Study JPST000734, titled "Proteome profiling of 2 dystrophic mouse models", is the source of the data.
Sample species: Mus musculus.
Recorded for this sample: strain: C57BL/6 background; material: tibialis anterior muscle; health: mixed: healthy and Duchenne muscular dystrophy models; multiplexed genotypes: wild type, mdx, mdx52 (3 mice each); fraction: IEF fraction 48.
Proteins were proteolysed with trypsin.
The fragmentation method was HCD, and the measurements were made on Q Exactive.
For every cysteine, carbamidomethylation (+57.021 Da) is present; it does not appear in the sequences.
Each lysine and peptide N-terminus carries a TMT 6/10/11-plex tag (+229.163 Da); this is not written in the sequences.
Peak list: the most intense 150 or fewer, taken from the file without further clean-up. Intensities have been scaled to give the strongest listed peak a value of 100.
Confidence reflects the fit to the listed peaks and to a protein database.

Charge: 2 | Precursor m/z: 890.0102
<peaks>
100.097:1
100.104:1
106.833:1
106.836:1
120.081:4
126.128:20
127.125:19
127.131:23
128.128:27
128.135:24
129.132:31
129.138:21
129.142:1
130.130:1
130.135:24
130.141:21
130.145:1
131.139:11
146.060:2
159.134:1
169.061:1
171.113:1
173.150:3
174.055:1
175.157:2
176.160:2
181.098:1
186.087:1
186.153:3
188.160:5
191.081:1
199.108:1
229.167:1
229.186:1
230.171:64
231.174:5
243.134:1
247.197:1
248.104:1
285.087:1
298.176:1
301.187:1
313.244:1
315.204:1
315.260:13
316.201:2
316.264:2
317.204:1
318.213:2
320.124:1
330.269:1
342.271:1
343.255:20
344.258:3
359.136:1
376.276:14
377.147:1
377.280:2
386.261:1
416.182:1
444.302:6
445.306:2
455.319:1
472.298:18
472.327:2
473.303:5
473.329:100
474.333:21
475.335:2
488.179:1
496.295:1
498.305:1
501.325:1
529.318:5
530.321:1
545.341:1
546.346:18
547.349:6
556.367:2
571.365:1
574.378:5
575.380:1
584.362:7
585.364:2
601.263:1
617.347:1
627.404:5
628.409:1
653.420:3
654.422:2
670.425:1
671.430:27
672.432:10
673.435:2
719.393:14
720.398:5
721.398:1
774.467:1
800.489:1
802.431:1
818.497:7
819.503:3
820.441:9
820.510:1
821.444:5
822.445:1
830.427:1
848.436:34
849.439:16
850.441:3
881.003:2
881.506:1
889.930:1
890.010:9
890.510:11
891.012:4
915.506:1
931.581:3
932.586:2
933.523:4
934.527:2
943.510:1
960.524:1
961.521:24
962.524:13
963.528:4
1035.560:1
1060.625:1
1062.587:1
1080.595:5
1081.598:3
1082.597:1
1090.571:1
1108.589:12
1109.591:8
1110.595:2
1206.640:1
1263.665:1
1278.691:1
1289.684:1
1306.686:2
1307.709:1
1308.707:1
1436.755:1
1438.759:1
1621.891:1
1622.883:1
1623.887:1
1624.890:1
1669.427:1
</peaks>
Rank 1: LEGW(kyn)ELFPTPK (fairly confident, 90%)
Modified residues: oxidation to kynurenine on W4
Error: +2.2 ppm
Bonds covered: 10 of 10
Precursor neutral mass: 1778.006 Da
Stretches of unproven order: none
Identified fragments:
| m/z | ion |
|---|---|
| 120.081 | immonium F |
| 126.128 | reporter ion |
| 127.125 | reporter ion |
| 127.131 | reporter ion |
| 128.128 | reporter ion |
| 128.135 | reporter ion |
| 129.132 | reporter ion |
| 129.138 | reporter ion |
| 129.142 | reporter ion |
| 130.130 | reporter ion |
| 130.135 | reporter ion |
| 130.141 | reporter ion |
| 130.145 | reporter ion |
| 131.139 | reporter ion |
| 171.113 | internal PT-CO |
| 181.098 | internal PT-H2O |
| 199.108 | internal PT |
| 230.171 | cleaved tag |
| 231.174 | cleaved tag 13C |
| 243.134 | internal EL |
| 248.104 | internal GW(kyn) |
| 315.260 | a1 |
| 316.264 | a1 13C |
| 320.124 | internal W(kyn)E |
| 343.255 | b1 |
| 344.258 | b1 13C |
| 359.136 | internal EGW(kyn)-H2O |
| 376.276 | y1 |
| 377.147 | internal EGW(kyn) |
| 377.280 | y1 13C |
| 444.302 | a2 |
| 445.306 | a2 13C |
| 455.319 | y2-H2O |
| 472.298 | b2 |
| 473.303 | b2 13C |
| 473.329 | y2 |
| 474.333 | y2 13C |
| 475.335 | y2 13C2 |
| 501.325 | a3 |
| 529.318 | b3 |
| 530.321 | b3 13C |
| 556.367 | y3-H2O |
| 574.378 | y3 |
| 575.380 | y3 13C |
| 653.420 | y4-H2O |
| 654.422 | y4-H2O 13C |
| 671.430 | y4 |
| 672.432 | y4 13C |
| 673.435 | y4 13C2 |
| 719.393 | b4 |
| 720.398 | b4 13C |
| 721.398 | b4 13C2 |
| 800.489 | y5-H2O |
| 818.497 | y5 |
| 819.503 | y5 13C |
| 820.441 | a5 |
| 820.510 | y5 13C2 |
| 821.444 | a5 13C |
| 822.445 | a5 13C2 |
| 830.427 | b5-H2O |
| 848.436 | b5 |
| 849.439 | b5 13C |
| 850.441 | b5 13C2 |
| 881.003 | p-H2O 2+ |
| 881.506 | p-H2O 2+ 13C |
| 890.010 | p 2+ |
| 890.510 | p 2+ 13C |
| 891.012 | p 2+ 13C2 |
| 931.581 | y6 |
| 932.586 | y6 13C |
| 933.523 | a6 |
| 934.527 | a6 13C |
| 943.510 | b6-H2O |
| 961.521 | b6 |
| 962.524 | b6 13C |
| 963.528 | b6 13C2 |
| 1060.625 | y7 |
| 1080.595 | a7 |
| 1081.598 | a7 13C |
| 1082.597 | a7 13C2 |
| 1090.571 | b7-H2O |
| 1108.589 | b7 |
| 1109.591 | b7 13C |
| 1110.595 | b7 13C2 |
| 1278.691 | a9 |
| 1306.686 | b9 |
| 1436.755 | y10 |